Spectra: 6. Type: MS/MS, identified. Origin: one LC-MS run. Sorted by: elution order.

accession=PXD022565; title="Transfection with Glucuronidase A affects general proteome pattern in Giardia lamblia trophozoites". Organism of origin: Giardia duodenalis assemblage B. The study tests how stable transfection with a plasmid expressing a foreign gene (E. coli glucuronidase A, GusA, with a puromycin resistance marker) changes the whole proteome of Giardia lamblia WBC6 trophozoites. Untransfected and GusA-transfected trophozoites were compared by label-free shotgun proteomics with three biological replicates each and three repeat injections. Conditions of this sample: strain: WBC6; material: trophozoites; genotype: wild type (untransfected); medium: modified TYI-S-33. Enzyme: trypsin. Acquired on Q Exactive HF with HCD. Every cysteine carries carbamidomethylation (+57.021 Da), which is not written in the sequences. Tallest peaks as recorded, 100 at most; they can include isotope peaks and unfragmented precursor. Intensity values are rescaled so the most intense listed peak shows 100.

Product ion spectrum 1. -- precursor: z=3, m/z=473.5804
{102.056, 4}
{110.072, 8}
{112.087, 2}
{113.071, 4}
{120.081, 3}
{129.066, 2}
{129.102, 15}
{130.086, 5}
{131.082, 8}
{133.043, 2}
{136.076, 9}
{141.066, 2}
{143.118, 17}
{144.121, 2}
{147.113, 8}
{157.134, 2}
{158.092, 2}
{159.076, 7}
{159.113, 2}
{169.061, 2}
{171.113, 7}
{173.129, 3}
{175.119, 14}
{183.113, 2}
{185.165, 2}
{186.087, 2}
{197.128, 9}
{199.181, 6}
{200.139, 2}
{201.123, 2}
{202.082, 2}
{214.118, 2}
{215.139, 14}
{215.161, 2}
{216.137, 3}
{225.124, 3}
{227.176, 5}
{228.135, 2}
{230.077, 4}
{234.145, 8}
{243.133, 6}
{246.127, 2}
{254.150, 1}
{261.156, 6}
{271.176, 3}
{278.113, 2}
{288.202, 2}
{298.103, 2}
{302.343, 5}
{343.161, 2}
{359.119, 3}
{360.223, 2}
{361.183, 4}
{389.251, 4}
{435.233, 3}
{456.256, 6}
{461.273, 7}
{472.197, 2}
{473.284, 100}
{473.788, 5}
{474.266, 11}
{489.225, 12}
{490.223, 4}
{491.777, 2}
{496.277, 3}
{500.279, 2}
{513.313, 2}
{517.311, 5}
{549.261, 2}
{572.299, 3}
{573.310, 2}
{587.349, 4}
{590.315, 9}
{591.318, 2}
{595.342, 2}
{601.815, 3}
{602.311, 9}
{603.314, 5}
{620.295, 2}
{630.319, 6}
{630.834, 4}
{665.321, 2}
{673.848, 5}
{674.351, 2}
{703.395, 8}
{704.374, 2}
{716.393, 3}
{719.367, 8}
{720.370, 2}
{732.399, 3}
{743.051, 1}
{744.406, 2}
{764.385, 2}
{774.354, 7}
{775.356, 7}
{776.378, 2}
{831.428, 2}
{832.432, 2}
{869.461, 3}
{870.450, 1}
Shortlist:
1) ASGGYLHHVYVSK isolated at M+1 0.99
Elemental formula: C65H96N18O18 | Stretches of unproven order: Y10-V11
Labelled peaks:
110.072	imm. H
129.102	y1-H2O
130.086	y1-NH3
131.082	a2
136.076	imm. Y
141.066	b2-H2O
147.113	y1
159.076	b2
202.082	int(SGG)
216.137	y2-H2O
234.145	y2
278.113	int(GGY)
435.233	y7++
491.777	y8++
496.277	y4
549.261	b6
573.310	y9++
595.342	y5
601.815	y10++
602.311	y10++ iso1
630.319	y11++
665.321	y12-NH3++
673.848	y12++
674.351	y12++ iso1
732.399	y6
869.461	y7

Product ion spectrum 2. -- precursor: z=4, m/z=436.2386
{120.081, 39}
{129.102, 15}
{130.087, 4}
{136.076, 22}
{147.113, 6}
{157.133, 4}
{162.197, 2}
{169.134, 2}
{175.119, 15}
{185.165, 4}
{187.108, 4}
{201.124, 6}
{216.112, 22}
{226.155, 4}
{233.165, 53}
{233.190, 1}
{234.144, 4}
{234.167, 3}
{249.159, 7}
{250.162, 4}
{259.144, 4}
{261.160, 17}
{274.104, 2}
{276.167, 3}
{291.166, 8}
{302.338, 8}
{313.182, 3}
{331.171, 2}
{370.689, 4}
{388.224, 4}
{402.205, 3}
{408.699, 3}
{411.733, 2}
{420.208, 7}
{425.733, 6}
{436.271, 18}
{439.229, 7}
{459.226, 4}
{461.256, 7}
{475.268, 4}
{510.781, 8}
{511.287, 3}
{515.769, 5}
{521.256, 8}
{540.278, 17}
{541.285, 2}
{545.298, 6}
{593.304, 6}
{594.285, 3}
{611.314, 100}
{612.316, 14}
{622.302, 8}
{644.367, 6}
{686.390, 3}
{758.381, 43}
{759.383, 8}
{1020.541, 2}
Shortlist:
1) VPKPGHSFVAVTTEGSK isolated at M+1 0.99
Elemental formula: C78H125N21O24 | Stretches of unproven order: V1-F8
Labelled peaks:
120.081	imm. F
129.102	y1-H2O
130.087	y1-NH3
147.113	y1
169.134	a2
234.144	y2
274.104	int(EGS)
291.166	y3
402.205	y4-H2O
420.208	y4
425.733	b8++
475.268	b9++
510.781	b10++
511.287	b10++ iso1
521.256	y5
622.302	y6
1020.541	y10-H2O

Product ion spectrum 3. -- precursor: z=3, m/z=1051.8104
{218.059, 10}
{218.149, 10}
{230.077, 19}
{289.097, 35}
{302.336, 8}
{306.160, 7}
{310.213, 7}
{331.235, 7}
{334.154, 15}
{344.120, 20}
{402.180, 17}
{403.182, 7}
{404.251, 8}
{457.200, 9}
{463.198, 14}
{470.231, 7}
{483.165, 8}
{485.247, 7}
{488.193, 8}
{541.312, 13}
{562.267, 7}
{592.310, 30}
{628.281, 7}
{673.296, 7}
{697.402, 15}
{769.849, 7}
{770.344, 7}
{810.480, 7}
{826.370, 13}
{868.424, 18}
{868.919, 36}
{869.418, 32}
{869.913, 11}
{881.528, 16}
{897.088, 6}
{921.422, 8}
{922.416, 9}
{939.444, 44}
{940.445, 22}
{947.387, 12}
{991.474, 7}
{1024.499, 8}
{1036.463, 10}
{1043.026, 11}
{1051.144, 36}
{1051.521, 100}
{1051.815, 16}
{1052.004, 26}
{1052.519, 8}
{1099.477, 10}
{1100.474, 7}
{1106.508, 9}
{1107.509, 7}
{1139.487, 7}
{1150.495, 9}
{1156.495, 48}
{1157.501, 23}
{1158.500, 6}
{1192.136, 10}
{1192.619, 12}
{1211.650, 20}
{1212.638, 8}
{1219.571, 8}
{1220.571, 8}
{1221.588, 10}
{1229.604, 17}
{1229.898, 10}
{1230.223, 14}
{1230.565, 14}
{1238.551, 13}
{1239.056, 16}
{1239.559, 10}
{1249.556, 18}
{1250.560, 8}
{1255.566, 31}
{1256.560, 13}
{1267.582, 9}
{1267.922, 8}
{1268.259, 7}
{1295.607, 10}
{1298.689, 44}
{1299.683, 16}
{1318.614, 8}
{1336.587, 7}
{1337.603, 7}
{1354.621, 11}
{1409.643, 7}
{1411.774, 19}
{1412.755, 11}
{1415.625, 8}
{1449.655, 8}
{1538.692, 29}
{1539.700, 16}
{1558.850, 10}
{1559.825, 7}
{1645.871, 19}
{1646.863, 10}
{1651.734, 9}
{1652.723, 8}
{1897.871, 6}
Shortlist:
1) VRDFANSMDNVSLSDFVVGCPGNWNHSK isolated at M+1 0.99
Elemental formula: C135H202N40O44S2 | Protein: 105/110 kDa heat shock protein/ nucleotide-binding domain (QR46_3420, A0A132NRB3) | Species: Giardia duodenalis | Stretches of unproven order: V1-M8, S14-D15, P21-W24, N25-K28
Labelled peaks:
403.182	int(SLSD)
470.231	y8++
485.247	y4
628.281	y11++
826.370	b15++
921.422	b8
922.416	y8-NH3
939.444	y8
940.445	y8 iso1
1036.463	b9
1099.477	y9
1100.474	y9 iso1
1139.487	y10-NH3
1150.495	b10
1156.495	y10
1157.501	y10 iso1
1158.500	y10 iso2
1238.551	y11-NH3
1239.559	y11-NH3 iso1
1249.556	b11
1250.560	b11 iso1
1255.566	y11
1256.560	y11 iso1
1336.587	b12
1354.621	y12
1449.655	b13
1651.734	b15
1897.871	b17

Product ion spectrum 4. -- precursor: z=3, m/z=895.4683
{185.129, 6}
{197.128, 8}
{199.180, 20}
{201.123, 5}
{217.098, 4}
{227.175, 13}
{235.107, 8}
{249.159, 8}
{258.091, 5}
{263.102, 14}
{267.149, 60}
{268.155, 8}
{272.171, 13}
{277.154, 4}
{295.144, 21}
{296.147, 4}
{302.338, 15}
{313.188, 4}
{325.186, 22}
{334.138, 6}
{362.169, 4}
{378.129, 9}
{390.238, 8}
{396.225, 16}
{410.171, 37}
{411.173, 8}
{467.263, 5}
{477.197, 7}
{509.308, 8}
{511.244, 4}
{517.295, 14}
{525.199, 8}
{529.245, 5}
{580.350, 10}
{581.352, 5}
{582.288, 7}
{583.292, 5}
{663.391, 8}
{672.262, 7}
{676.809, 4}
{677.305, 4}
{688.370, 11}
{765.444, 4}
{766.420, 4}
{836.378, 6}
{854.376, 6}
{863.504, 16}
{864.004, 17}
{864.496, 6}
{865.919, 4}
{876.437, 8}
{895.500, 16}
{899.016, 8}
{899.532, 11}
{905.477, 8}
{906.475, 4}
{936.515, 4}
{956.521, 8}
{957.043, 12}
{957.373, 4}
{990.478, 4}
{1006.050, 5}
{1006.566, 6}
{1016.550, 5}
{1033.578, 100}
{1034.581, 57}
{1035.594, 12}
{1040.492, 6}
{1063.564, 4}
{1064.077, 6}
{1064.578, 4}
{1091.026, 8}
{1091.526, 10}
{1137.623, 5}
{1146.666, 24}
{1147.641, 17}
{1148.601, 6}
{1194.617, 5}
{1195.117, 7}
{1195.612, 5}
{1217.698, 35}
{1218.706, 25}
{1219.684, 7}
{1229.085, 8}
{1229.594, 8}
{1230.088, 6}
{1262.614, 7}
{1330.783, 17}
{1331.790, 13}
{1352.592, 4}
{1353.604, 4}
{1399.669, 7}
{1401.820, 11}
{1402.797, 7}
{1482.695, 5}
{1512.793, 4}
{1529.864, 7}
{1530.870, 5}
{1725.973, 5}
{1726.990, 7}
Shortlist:
1) FFDFDVDAPVQAIALPSSVFVNRK isolated at M+2 0.99
Elemental formula: C126H188N30O35 | Stretches of unproven order: P9-V10, S17-V19, F20-K24
Labelled peaks:
185.129	int(AI)
197.128	int(PV)
235.107	int(FD-CO)
263.102	int(FD)
267.149	a2
268.155	a2 iso1
295.144	b2
296.147	b2 iso1
313.188	int(QAI)
325.186	int(PVQ)
362.169	int(FDV)
378.129	int(DFD)
396.225	int(APVQ)
410.171	b3
411.173	b3 iso1
477.197	int(DFDV)
509.308	int(PVQAI)
517.295	y9++
525.199	int(FDFD)
663.391	y5
672.262	b5
765.444	y14++
863.504	y16++
864.004	y16++ iso1
899.016	y17++
936.515	y8
956.521	y18++
1006.050	y19++
1016.550	y9-NH3
1033.578	y9
1034.581	y9 iso1
1063.564	y20++
1146.666	y10
1194.617	y22++
1195.117	y22++ iso1
1195.612	y22++ iso2
1217.698	y11
1218.706	y11 iso1
1330.783	y12
1331.790	y12 iso1
1352.592	b12
1353.604	b12 iso1
1401.820	y13
1529.864	y14
1530.870	y14 iso1
1725.973	y16
1726.990	y16 iso1

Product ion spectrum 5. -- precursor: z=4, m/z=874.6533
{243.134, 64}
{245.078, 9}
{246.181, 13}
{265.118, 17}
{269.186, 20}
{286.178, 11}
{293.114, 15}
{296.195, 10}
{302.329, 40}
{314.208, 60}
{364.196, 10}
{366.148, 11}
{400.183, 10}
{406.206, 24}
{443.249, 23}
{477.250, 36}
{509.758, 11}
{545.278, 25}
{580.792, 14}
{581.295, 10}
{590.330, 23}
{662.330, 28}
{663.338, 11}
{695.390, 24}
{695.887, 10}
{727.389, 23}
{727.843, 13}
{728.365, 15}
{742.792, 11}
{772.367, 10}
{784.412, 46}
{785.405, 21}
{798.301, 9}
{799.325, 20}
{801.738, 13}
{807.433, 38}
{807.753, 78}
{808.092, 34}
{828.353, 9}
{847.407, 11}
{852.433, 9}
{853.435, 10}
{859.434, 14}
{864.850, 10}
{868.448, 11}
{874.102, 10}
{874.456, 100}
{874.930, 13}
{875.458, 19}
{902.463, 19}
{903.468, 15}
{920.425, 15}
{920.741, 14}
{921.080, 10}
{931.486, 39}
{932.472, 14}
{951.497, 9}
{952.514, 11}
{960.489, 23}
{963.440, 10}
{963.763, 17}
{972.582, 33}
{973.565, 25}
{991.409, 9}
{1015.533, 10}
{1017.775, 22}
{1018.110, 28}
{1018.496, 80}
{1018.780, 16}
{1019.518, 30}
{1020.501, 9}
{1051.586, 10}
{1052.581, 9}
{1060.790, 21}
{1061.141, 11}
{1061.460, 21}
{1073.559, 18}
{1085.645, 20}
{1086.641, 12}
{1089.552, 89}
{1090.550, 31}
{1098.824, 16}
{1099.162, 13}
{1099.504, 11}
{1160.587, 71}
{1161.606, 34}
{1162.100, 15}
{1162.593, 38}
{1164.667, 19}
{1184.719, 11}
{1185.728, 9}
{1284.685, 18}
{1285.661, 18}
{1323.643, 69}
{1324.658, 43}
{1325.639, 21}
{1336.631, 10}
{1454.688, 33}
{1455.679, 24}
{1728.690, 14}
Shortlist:
1) SLLEYEDCVADRDGMTALMYAASFGHLACVK isolated at M+2 0.99
Elemental formula: C150H233N39O49S4 | Protein: Protein 21.1 (QR46_3204, A0A132NS16) | Species: Giardia duodenalis | Stretches of unproven order: S1-L3, D7-L18, V30-K31
Labelled peaks:
243.134	y6+++
245.078	int(ED)
246.181	y2
265.118	int(EY-CO)
286.178	int(TAL)
293.114	int(EY)
296.195	b3-H2O
314.208	b3
364.196	y6++
366.148	int(MYA)
406.206	y3
443.249	b4
477.250	y4
509.758	y9++
545.278	y10++
580.792	y11++
581.295	y11++ iso1
590.330	y5
662.330	y12++
727.389	y6
727.843	y13++
784.412	y7
920.425	y25+++
931.486	y8
963.440	y26+++
1017.775	y27+++
1018.110	y27+++ iso1
1018.496	y9
1060.790	y28+++
1089.552	y10
1090.550	y10 iso1
1160.587	y11
1323.643	y12
1324.658	y12 iso1
1454.688	y13
1455.679	y13 iso1

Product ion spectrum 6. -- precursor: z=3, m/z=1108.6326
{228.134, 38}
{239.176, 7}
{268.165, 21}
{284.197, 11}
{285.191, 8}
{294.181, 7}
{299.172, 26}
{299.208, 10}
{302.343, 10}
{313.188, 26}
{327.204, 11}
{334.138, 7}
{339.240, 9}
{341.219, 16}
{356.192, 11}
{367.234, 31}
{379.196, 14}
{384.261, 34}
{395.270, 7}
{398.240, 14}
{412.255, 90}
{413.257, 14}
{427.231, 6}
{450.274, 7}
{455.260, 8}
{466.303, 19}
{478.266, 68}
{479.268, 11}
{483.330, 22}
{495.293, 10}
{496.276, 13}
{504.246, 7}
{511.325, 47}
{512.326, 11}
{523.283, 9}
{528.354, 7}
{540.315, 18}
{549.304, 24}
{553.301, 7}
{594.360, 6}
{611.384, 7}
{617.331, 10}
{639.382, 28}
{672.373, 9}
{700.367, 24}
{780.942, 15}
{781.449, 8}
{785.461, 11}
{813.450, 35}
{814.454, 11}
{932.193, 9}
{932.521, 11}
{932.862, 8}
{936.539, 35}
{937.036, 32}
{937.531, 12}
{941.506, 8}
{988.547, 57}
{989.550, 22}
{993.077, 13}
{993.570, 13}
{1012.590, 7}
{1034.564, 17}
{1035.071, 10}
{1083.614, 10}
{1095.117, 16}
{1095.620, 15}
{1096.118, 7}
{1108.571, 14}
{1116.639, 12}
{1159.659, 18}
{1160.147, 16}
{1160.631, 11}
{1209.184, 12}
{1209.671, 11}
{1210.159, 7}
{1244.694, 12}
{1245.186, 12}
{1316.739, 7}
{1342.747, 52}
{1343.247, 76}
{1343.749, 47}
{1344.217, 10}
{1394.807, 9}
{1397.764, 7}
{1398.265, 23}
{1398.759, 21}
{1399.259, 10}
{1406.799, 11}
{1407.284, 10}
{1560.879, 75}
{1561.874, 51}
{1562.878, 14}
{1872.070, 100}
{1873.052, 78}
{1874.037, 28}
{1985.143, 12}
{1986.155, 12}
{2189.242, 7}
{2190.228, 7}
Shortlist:
1) ALVGAVQPVAVEGFLPTLPFSLKPQTIAPSFK isolated at M+1 0.99
Elemental formula: C159H252N36O41 | Stretches of unproven order: A1-V3, P8-V9, G13-F14, P16-L18, P19-F20, S21-L22, P24-I27, P29-S30, F31-K32
Labelled peaks:
228.134	int(VQ)
268.165	int(PVA)
284.197	b3
294.181	y2
299.172	int(AVQ)
327.204	int(VGAV)
334.138	int(EGF)
339.240	int(LKP)
341.219	b4
356.192	int(GAVQ)
367.234	int(PVAV)
384.261	a5
412.255	b5
413.257	b5 iso1
455.260	int(KPQT)
478.266	y4
479.268	y4 iso1
483.330	a6
496.276	int(PVAVE)
511.325	b6
512.326	b6 iso1
549.304	y5
553.301	int(PVAVEG)
611.384	a7
639.382	b7
780.942	y14++
781.449	y14++ iso1
936.539	y17++
937.036	y17++ iso1
937.531	y17++ iso2
988.547	y9
989.550	y9 iso1
993.077	y18++
1095.117	y20++
1095.620	y20++ iso1
1096.118	y20++ iso2
1116.639	y10
1159.659	y21++
1209.184	y22++
1244.694	y23++
1245.186	y23++ iso1
1316.739	y12
1342.747	y25++
1343.247	y25++ iso1
1343.749	y25++ iso2
1397.764	y26-H2O++
1398.265	y26-NH3++
1398.759	y26-NH3++ iso1
1399.259	y26-NH3++ iso2
1406.799	y26++
1560.879	y14
1561.874	y14 iso1
1562.878	y14 iso2
1872.070	y17
1985.143	y18
1986.155	y18 iso1
2189.242	y20
2190.228	y20 iso1